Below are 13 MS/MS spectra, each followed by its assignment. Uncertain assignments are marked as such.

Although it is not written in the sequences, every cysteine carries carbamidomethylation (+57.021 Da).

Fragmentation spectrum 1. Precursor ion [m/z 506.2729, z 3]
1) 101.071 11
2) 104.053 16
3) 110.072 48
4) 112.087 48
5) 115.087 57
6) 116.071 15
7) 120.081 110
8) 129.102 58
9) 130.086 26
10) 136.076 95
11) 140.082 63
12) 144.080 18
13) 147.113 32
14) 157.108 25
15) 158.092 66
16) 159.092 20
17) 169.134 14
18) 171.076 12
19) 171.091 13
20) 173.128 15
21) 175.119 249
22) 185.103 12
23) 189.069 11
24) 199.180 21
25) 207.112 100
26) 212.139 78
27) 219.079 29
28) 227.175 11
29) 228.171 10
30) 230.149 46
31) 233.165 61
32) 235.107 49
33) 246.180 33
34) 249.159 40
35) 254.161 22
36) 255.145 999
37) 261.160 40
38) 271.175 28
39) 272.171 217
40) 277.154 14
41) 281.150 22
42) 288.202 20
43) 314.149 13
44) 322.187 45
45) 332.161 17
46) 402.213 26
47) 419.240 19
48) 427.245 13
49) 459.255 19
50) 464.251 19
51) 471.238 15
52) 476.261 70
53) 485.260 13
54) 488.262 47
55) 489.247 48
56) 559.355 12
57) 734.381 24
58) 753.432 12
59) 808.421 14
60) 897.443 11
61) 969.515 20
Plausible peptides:
#1 FIMGVSEGHTAVLR [90%]
Mods: none | Elemental formula: C67H109N19O19S | Order not shown by the fragments: F1-I2, M3-V5, S6-E7, G8-H9, T10-V12
Identified fragments: 175.119 y_1; 288.202 y_2; 559.355 y_5; 753.432 y_7; 969.515 y_9; 485.260 y_9++; 261.160 b_2; 157.108 y_1-H2O; 158.092 y_1-NH3; 271.175 y_2-NH3; 476.261 y_9-H2O++; 233.165 a_2; 104.053 imm. M; 110.072 imm. H; 112.087 imm. R-NH3; 120.081 imm. F

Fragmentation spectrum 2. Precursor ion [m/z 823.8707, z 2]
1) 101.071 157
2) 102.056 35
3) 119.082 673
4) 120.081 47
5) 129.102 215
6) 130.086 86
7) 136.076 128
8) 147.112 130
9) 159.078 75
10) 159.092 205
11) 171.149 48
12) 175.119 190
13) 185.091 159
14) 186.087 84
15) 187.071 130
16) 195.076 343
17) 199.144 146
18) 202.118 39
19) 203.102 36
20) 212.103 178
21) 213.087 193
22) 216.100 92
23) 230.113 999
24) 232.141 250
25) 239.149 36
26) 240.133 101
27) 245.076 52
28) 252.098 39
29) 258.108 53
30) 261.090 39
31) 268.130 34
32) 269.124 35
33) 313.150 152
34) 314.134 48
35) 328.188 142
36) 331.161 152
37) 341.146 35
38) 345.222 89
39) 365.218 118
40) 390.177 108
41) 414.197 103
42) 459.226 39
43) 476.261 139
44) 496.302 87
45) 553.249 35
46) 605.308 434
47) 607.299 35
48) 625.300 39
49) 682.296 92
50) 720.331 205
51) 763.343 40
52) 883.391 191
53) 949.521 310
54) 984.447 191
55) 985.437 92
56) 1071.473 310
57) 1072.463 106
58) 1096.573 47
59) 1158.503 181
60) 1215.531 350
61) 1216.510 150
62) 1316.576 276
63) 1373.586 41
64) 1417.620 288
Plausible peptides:
#1 TQTTGSSTYDEMIGR [99%]
Mods: none | Elemental formula: C66H107N19O28S | Order not shown by the fragments: T1-Q2
Identified fragments: 175.119 y_1; 232.141 y_2; 345.222 y_3; 476.261 y_4; 605.308 y_5; 720.331 y_6; 883.391 y_7; 984.447 y_8; 1071.473 y_9; 1158.503 y_10; 1215.531 y_11; 1316.576 y_12; 1417.620 y_13; 230.113 b_2; 331.161 b_3; 212.103 b_2-H2O; 213.087 b_2-NH3; 313.150 b_3-H2O; 314.134 b_3-NH3; 414.197 b_4-H2O; 202.118 a_2; 159.078 internal TG; 185.091 internal TT-H2O; 203.102 internal TT; 245.076 internal DE; 261.090 internal EM; 101.071 imm. Q; 102.056 imm. E; 136.076 imm. Y

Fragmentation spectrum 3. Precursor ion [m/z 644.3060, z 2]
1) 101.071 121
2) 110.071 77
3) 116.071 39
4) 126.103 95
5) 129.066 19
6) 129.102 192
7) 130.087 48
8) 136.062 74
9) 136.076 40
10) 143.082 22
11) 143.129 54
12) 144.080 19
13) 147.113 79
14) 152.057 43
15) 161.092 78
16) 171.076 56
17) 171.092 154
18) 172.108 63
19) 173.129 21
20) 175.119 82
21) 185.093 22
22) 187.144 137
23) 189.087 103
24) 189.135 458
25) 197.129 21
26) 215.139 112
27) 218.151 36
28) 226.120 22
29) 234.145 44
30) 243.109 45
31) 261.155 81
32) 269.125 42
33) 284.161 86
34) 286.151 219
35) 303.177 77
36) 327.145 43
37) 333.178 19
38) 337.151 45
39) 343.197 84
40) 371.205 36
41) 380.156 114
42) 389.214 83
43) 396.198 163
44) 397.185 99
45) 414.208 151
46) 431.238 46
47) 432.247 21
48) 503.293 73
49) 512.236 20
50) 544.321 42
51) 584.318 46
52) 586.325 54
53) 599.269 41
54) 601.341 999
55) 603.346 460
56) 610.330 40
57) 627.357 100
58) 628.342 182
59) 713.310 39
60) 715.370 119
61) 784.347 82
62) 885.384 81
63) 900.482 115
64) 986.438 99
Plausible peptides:
#1 TSLTTANSDYSK [90%]
Mods: none | Elemental formula: C53H86N14O23 | Order not shown by the fragments: T1-S2, D9-Y10
Identified fragments: 147.113 y_1; 234.145 y_2; 512.236 y_4; 599.269 y_5; 713.310 y_6; 784.347 y_7; 986.438 y_9; 189.087 b_2; 129.102 y_1-H2O; 130.087 y_1-NH3; 171.076 b_2-H2O; 284.161 b_3-H2O; 161.092 a_2; 136.076 imm. Y

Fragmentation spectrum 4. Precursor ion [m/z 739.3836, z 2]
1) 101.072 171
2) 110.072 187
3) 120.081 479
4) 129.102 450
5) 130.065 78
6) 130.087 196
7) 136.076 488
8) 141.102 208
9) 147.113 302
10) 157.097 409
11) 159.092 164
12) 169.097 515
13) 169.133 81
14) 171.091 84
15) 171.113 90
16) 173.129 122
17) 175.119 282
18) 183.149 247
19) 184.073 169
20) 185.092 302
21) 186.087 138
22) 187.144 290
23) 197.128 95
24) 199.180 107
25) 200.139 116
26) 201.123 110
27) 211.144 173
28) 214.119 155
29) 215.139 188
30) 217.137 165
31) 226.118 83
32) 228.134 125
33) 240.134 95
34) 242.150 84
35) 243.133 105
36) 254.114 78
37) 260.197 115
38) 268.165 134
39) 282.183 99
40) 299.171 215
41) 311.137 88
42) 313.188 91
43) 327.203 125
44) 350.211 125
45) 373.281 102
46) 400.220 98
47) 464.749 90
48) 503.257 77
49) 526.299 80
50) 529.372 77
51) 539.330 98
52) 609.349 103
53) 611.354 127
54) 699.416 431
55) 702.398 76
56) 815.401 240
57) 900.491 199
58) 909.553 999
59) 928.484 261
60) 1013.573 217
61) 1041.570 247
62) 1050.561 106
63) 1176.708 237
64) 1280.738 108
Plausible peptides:
#1 SPSGVDYGWGVLIK [90%]
Mods: none | Elemental formula: C69H104N16O20 | Order not shown by the fragments: S1-P2, S3-V5, D6-W9, G10-V11
Identified fragments: 147.113 y_1; 260.197 y_2; 373.281 y_3; 529.372 y_5; 1050.561 y_9; 185.092 b_2; 129.102 y_1-H2O; 130.087 y_1-NH3; 254.114 b_3-H2O; 311.137 b_4-H2O; 157.097 a_2; 136.076 imm. Y; 159.092 imm. W

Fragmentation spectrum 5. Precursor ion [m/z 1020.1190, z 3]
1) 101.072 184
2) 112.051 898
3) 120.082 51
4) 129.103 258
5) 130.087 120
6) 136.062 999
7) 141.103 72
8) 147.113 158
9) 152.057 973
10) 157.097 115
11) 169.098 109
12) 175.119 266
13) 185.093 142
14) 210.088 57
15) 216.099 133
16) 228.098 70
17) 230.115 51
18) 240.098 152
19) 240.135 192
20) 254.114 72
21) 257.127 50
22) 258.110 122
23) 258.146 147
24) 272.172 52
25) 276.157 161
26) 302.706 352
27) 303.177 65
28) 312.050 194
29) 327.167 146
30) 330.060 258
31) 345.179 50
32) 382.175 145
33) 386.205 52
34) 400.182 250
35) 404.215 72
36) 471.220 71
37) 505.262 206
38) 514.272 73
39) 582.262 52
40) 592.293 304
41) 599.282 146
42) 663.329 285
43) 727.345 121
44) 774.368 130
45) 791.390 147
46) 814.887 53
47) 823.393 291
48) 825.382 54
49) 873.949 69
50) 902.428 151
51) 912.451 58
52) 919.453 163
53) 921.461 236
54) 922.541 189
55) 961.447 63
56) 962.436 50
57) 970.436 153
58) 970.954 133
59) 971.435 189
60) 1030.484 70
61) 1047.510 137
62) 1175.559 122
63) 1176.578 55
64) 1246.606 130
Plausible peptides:
#1 ASSVAS(ph)NCSVEQIPSSQAQQQQASTQEK [55%]
#2 ASSVASNCS(ph)VEQIPSSQAQQQQASTQEK [25%]
#3 ASS(ph)VASNCSVEQIPSSQAQQQQASTQEK [5%]
The peaks do not settle the modification site.
Identified fragments (best match): 147.113 y_1; 276.157 y_2; 404.215 y_3; 505.262 y_4; 592.293 y_5; 663.329 y_6; 791.390 y_7; 919.453 y_8; 1047.510 y_9; 1175.559 y_10; 1246.606 y_11; 823.393 y_15++; 345.179 b_4; 129.103 y_1-H2O; 130.087 y_1-NH3; 258.146 y_2-H2O; 386.205 y_3-H2O; 774.368 y_7-NH3; 902.428 y_8-NH3; 1030.484 y_9-NH3; 814.887 y_15-NH3++; 228.098 b_3-H2O; 327.167 b_4-H2O; 599.282 b_7-H3PO4; 400.182 internal PSSQ; 471.220 internal PSSQA; 101.072 imm. Q

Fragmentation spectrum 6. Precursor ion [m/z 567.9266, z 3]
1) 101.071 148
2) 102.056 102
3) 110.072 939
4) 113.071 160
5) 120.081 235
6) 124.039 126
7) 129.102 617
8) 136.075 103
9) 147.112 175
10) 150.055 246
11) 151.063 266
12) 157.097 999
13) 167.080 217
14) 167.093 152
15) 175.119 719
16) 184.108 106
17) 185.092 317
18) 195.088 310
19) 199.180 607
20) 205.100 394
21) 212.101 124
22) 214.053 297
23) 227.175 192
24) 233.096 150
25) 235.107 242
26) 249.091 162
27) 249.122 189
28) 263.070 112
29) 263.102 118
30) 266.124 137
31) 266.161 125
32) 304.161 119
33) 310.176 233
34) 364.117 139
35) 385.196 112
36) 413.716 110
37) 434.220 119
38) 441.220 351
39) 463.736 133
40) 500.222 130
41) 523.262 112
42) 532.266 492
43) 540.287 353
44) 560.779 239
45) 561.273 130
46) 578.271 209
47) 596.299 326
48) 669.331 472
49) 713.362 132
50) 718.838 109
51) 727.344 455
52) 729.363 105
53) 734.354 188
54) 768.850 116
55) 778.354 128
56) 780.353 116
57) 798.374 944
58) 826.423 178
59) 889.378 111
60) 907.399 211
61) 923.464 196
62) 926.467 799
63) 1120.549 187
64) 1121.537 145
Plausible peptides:
#1 TM(ox)DFAGHKEEVHER [99%]
Mods: oxidation on M2 | Elemental formula: C71H108N22O25S | Order not shown by the fragments: T1-M2
Identified fragments: 175.119 y_1; 304.161 y_2; 441.220 y_3; 540.287 y_4; 669.331 y_5; 798.374 y_6; 926.467 y_7; 463.736 y_7++; 532.266 y_8++; 1120.549 y_9; 560.779 y_9++; 596.299 y_10++; 727.344 y_12++; 249.091 b_2; 364.117 b_3; 523.262 y_4-NH3; 185.092 b_2-CH4SO; 167.093 internal GH-CO; 195.088 internal GH; 235.107 internal DF-CO; 263.070 internal M(ox)D; 263.102 internal DF; 266.124 internal AGH; 266.161 internal HK; 102.056 imm. E; 110.072 imm. H; 120.081 imm. F

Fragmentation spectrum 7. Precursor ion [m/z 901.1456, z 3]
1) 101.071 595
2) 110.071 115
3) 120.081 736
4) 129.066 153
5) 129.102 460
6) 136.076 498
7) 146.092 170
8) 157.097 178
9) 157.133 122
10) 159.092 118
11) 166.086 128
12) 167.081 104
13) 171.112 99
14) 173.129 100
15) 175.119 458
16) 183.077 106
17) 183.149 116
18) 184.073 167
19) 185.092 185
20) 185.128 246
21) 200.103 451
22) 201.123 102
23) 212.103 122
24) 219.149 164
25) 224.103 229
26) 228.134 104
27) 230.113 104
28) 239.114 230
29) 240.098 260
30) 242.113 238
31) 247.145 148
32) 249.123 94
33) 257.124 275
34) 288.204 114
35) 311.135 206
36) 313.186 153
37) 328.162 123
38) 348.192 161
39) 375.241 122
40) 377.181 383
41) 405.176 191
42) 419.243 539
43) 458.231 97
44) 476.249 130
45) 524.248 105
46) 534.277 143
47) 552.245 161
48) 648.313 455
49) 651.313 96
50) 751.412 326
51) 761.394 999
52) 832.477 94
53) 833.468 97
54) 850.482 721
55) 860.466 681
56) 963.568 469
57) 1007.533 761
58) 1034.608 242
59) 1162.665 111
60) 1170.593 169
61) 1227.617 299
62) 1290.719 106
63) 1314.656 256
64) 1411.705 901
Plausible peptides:
#1 KFVQTFVLAQQPSGYFVLNDMLR [99%]
Mods: none | Elemental formula: C126H193N31O33S | Order not shown by the fragments: K1-V3, Q4-F6
Identified fragments: 175.119 y_1; 288.204 y_2; 419.243 y_3; 534.277 y_4; 648.313 y_5; 761.394 y_6; 860.466 y_7; 1007.533 y_8; 1170.593 y_9; 1227.617 y_10; 1314.656 y_11; 1411.705 y_12; 375.241 b_3; 751.412 b_6; 850.482 b_7; 963.568 b_8; 1034.608 b_9; 1162.665 b_10; 1290.719 b_11; 832.477 b_7-H2O; 157.097 internal PS-CO; 157.133 internal LA-CO; 167.081 internal PS-H2O; 185.092 internal PS; 185.128 internal LA; 200.103 internal AQ; 212.103 internal QT-H2O; 219.149 internal FV-CO; 224.103 internal PSG-H2O; 228.134 internal VQ; 230.113 internal QT; 242.113 internal PSG; 247.145 internal FV; 249.123 internal TF; 257.124 internal QQ; 313.186 internal LAQ; 328.162 internal AQQ; 348.192 internal TFV; 377.181 internal QTF; 405.176 internal PSGY; 476.249 internal FVQT; 552.245 internal PSGYF; 651.313 internal PSGYFV; 101.071 imm. Q; 120.081 imm. F; 136.076 imm. Y

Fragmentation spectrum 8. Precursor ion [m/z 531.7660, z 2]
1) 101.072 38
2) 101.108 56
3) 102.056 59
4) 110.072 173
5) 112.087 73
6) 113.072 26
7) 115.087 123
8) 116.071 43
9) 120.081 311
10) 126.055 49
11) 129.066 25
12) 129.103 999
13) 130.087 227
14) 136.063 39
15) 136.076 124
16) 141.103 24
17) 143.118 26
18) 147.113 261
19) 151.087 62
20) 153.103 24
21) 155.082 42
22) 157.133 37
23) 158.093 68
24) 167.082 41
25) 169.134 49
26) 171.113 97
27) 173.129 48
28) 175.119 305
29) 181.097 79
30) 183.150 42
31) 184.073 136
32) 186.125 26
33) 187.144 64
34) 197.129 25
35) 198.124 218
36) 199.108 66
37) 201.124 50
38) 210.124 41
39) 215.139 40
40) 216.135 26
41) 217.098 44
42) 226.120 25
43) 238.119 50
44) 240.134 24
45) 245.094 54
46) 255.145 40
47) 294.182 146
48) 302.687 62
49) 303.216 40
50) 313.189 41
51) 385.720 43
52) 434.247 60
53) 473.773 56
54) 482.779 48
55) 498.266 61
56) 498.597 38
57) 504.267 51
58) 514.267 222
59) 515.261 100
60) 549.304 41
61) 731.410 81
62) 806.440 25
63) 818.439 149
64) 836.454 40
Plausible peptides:
#1 KSSIS(ph)SVFK [45%]
#2 KSSISS(ph)VFK [40%]
#3 KSS(ph)ISSVFK [10%]
The peaks do not settle the modification site.
Identified fragments (best match): 147.113 y_1; 294.182 y_2; 216.135 b_2; 129.103 y_1-H2O; 130.087 y_1-NH3; 549.304 y_5-H3PO4; 836.454 y_8-H3PO4; 198.124 b_2-H2O; 199.108 b_2-NH3; 818.439 b_8-H3PO4; 101.108 a_1; 482.779 precursor-H3PO4++; 120.081 imm. F

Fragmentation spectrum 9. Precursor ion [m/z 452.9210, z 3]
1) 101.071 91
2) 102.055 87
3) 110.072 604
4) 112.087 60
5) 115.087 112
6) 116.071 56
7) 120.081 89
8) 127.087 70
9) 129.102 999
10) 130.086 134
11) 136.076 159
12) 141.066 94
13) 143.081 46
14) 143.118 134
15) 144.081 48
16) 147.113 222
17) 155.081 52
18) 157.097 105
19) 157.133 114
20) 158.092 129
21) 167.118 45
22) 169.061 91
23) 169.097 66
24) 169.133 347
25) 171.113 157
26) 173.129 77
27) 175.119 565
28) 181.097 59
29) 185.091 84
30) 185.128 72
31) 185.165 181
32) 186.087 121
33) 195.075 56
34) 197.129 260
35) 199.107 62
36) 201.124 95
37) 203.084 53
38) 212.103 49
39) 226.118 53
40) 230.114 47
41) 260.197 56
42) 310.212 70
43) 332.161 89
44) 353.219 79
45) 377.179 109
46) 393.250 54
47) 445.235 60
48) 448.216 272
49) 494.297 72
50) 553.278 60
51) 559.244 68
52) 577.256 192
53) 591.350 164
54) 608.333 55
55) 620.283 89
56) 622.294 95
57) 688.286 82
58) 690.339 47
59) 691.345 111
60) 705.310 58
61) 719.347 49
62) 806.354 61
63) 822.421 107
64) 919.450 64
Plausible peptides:
#1 IKPVLTQEASDR [99%]
Mods: none | Elemental formula: C58H101N17O20 | Order not shown by the fragments: I1-V4, S10-D11
Identified fragments: 175.119 y_1; 377.179 y_3; 448.216 y_4; 577.256 y_5; 705.310 y_6; 806.354 y_7; 919.450 y_8; 158.092 y_1-NH3; 559.244 y_5-H2O; 688.286 y_6-NH3; 101.071 imm. Q; 102.055 imm. E; 112.087 imm. R-NH3

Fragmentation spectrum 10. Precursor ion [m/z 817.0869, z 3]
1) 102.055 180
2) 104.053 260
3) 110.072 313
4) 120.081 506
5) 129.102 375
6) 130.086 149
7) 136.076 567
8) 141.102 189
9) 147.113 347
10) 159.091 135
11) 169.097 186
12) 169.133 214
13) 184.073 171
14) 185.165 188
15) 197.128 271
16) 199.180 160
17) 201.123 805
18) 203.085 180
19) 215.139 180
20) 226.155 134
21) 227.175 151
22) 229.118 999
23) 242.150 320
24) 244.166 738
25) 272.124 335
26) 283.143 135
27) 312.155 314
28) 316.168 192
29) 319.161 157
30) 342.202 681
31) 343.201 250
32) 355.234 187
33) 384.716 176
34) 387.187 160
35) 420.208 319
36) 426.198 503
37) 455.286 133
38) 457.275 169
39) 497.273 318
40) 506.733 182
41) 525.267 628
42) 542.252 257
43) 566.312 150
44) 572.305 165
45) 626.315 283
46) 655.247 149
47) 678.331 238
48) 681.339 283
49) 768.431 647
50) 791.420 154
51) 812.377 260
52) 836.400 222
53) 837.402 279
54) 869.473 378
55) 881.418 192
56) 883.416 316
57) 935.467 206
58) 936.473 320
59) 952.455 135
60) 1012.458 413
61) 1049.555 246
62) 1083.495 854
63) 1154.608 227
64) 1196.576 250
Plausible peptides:
#1 MALIHDMAEALVGDITPVDNVPK [99%]
Mods: none | Elemental formula: C107H177N27O34S2 | Order not shown by the fragments: M1-A2, I4-H5, G13-I15, P17-V18, N20-V21
Identified fragments: 147.113 y_1; 244.166 y_2; 457.275 y_4; 572.305 y_5; 768.431 y_7; 384.716 y_7++; 869.473 y_8; 1154.608 y_11; 203.085 b_2; 316.168 b_3; 566.312 b_5; 681.339 b_6; 812.377 b_7; 883.416 b_8; 1012.458 b_9; 506.733 b_9++; 1083.495 b_10; 542.252 b_10++; 1196.576 b_11; 129.102 y_1-H2O; 130.086 y_1-NH3; 226.155 y_2-H2O; 272.124 internal AEA; 312.155 internal PVD; 387.187 internal GDIT; 426.198 internal PVDN; 525.267 internal PVDNV; 102.055 imm. E; 104.053 imm. M; 110.072 imm. H

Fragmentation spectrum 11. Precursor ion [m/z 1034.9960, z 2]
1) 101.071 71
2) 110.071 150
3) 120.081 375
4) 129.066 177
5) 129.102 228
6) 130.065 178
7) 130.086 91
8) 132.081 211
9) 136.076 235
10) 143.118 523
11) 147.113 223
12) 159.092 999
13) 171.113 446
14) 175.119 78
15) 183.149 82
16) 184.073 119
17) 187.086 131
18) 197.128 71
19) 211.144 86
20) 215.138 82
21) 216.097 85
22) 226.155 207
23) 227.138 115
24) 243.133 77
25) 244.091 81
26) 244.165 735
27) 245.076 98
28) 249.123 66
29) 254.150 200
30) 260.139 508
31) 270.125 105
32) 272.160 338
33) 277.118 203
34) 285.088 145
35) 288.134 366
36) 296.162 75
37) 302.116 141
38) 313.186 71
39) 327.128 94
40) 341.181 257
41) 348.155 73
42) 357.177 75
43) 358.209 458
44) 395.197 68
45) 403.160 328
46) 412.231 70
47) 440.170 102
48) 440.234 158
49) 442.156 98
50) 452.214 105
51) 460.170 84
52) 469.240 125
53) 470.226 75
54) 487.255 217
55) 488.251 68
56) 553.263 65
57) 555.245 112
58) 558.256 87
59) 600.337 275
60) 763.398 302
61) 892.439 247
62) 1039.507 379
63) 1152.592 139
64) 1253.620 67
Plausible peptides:
#1 GITWDENTLFEYLENPK [99%]
Mods: none | Elemental formula: C95H137N21O31 | Order not shown by the fragments: G1-I2, W4-T8
Identified fragments: 147.113 y_1; 244.165 y_2; 358.209 y_3; 487.255 y_4; 600.337 y_5; 763.398 y_6; 892.439 y_7; 1039.507 y_8; 1152.592 y_9; 171.113 b_2; 272.160 b_3; 129.102 y_1-H2O; 130.086 y_1-NH3; 226.155 y_2-H2O; 227.138 y_2-NH3; 341.181 y_3-NH3; 469.240 y_4-H2O; 470.226 y_4-NH3; 254.150 b_3-H2O; 440.234 b_4-H2O; 143.118 a_2; 197.128 internal IT-H2O; 215.138 internal IT; 216.097 internal NT; 243.133 internal LE; 244.091 internal EN; 245.076 internal DE; 249.123 internal FE-CO; 260.139 internal TW-CO; 270.125 internal TW-H2O; 277.118 internal FE; 288.134 internal TW; 302.116 internal WD; 357.177 internal LEN; 403.160 internal TWD; 460.170 internal DENT; 553.263 internal LFEY; 120.081 imm. F; 136.076 imm. Y; 159.092 imm. W

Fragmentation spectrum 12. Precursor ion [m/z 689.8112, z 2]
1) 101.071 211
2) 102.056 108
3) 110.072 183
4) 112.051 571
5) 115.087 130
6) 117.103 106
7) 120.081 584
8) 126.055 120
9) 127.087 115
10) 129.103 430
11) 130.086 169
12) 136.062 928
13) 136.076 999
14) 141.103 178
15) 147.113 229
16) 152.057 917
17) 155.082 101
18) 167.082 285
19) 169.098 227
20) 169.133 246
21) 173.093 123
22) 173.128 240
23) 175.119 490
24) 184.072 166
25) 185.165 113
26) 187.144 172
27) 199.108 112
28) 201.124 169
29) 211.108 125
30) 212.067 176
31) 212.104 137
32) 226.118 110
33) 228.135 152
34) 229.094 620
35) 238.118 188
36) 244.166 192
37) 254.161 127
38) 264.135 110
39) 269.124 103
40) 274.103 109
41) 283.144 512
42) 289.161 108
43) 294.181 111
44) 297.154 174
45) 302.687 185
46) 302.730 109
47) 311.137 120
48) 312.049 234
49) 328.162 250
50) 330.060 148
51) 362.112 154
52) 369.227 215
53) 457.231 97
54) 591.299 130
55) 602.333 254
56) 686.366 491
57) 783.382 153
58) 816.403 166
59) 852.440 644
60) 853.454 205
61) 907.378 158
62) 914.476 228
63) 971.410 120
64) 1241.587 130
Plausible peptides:
#1 NNVTPS(ph)PPVMSR [50%]
#2 NNVT(ph)PSPPVMSR [40%]
The peaks do not settle the modification site.
Identified fragments (best match): 175.119 y_1; 686.366 y_6; 229.094 b_2; 328.162 b_3; 852.440 y_8-H3PO4; 212.067 b_2-NH3; 311.137 b_3-NH3

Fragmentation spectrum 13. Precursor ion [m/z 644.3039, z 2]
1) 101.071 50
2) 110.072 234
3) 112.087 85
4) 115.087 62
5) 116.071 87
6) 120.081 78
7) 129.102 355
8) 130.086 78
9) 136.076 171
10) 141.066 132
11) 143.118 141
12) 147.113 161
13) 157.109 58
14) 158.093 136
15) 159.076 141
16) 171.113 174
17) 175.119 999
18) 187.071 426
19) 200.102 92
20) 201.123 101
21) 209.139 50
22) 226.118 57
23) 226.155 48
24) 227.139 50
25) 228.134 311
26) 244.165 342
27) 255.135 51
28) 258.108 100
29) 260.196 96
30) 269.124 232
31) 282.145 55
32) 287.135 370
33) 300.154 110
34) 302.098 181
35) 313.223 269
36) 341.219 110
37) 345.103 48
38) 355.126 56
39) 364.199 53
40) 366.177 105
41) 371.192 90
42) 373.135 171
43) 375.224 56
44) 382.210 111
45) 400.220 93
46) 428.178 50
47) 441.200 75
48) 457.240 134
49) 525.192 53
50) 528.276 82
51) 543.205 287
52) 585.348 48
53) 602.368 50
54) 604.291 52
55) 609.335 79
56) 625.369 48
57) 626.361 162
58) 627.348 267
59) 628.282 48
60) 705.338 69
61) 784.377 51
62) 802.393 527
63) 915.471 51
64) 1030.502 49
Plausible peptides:
#1 ADADLPTNDDIK [99%]
Mods: none | Elemental formula: C53H86N14O23 | Order not shown by the fragments: A1-D2, N8-D9
Identified fragments: 147.113 y_1; 260.196 y_2; 375.224 y_3; 604.291 y_5; 705.338 y_6; 802.393 y_7; 915.471 y_8; 1030.502 y_9; 187.071 b_2; 258.108 b_3; 373.135 b_4; 129.102 y_1-H2O; 130.086 y_1-NH3; 784.377 y_7-H2O; 355.126 b_4-H2O; 159.076 a_2; 300.154 internal ADL; 302.098 internal DAD; 345.103 internal NDD; 428.178 internal PTND; 543.205 internal PTNDD

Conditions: The specimen is from Neurospora crassa. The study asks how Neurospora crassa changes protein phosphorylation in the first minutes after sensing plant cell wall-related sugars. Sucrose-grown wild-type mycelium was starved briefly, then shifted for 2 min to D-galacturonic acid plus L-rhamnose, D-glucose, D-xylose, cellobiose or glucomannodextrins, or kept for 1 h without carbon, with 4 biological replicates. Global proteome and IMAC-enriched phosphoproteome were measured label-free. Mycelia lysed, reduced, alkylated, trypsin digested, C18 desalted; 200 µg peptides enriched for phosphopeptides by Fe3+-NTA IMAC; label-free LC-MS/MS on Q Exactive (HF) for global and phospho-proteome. The digestion used trypsin.